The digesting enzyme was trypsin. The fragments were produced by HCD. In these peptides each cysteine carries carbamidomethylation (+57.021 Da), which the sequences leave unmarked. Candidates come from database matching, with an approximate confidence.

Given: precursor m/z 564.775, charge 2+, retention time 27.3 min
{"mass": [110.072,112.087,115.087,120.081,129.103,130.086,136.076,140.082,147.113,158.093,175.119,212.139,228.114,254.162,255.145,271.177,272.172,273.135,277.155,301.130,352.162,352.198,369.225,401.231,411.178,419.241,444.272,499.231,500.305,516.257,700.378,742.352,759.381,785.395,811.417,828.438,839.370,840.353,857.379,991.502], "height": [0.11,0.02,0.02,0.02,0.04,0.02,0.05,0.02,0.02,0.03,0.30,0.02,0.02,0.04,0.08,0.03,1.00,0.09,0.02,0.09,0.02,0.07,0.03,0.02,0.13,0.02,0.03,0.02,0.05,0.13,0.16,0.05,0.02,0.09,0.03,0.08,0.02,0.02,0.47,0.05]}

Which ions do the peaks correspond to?
112.087 = immonium R-NH3, 120.081 = immonium F, 158.093 = y(1)-NH3, 175.119 = y(1), 254.162 = y(2)-H2O, 255.145 = y(2)-NH3, 272.172 = y(2), 401.231 = b(3), 499.231 = b(4)-NH3, 516.257 = b(4), 742.352 = b(6), 839.370 = b(7)-H2O, 840.353 = b(7)-NH3, 857.379 = b(7)

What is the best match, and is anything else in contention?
{"FPRDPEDPR": 0.99}

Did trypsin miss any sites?
Yes, 1; the enzyme did not cut after R3.

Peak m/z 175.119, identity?
That peak, m/z 175.119, is y(1): the last residue (R), charge 1+.

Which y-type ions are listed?
y1 and y2.

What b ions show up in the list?
b3, b4, b6 and b7.